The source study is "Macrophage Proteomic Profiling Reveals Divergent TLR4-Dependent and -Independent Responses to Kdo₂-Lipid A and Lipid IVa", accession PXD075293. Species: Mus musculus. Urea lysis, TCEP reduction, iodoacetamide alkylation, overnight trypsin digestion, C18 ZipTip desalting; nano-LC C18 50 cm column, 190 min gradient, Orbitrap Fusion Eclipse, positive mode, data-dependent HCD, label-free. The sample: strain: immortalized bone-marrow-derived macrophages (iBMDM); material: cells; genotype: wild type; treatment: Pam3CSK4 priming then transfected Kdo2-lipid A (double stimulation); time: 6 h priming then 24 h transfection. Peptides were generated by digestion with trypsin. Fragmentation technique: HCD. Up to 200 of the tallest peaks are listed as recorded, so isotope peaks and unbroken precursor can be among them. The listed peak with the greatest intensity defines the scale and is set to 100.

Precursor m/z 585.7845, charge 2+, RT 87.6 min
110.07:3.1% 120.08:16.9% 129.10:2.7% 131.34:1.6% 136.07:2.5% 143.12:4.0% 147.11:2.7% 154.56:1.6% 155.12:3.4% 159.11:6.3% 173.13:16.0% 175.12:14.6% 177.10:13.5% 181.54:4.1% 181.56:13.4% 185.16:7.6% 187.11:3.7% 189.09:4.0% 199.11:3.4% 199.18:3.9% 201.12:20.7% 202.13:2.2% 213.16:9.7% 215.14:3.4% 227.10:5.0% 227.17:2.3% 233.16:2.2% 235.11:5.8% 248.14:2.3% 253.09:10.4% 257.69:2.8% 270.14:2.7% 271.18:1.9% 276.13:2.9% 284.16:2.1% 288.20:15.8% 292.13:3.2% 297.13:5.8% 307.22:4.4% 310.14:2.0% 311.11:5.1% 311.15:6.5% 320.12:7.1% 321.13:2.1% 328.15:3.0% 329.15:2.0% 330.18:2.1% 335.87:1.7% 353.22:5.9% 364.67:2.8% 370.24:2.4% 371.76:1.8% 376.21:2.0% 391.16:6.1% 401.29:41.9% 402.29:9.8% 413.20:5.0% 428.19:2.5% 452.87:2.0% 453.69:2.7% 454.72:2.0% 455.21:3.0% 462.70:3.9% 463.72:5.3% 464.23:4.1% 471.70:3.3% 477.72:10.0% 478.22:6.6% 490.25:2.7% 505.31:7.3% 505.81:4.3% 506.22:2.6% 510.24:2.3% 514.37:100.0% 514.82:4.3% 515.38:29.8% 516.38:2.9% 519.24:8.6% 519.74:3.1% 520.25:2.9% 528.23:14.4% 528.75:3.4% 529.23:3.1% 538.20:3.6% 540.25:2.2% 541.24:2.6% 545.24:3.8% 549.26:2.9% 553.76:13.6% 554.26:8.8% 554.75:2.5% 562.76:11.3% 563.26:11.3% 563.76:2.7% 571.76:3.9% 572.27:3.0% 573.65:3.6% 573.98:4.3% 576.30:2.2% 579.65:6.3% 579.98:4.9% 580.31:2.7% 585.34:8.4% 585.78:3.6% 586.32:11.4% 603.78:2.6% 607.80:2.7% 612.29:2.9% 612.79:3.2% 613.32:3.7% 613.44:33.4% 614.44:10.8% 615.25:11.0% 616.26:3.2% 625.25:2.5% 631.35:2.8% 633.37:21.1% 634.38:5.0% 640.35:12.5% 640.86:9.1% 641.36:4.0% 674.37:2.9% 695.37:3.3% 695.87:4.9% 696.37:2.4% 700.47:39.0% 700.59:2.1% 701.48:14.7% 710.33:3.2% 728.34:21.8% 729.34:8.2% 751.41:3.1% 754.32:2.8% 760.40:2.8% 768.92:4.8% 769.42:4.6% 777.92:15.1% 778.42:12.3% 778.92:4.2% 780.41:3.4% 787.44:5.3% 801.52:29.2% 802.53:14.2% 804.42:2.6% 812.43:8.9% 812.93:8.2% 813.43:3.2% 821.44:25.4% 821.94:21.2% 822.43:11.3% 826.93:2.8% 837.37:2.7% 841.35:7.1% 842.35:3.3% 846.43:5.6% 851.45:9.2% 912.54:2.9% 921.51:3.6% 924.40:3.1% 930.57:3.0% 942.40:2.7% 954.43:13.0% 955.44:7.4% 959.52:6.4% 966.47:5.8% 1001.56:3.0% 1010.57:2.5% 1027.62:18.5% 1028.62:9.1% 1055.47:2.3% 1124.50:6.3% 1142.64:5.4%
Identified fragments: y1 at 175.12; y2 at 288.20; y5 at 633.37; y6 at 780.41; y7 at 851.45; y8 at 966.47; b2 at 320.12; b3 at 391.16; b4 at 538.20; y2-17 at 271.18; y7-64 at 787.44; a1 at 177.10; a2 at 292.13; imm F at 120.08; b2 13C at 321.13; y5 13C at 634.38
Candidate sequences: {"(cam)-FDAM(ox)PFTLR": "toss-up, 40%"}
Precursor neutral mass: 1169.554 Da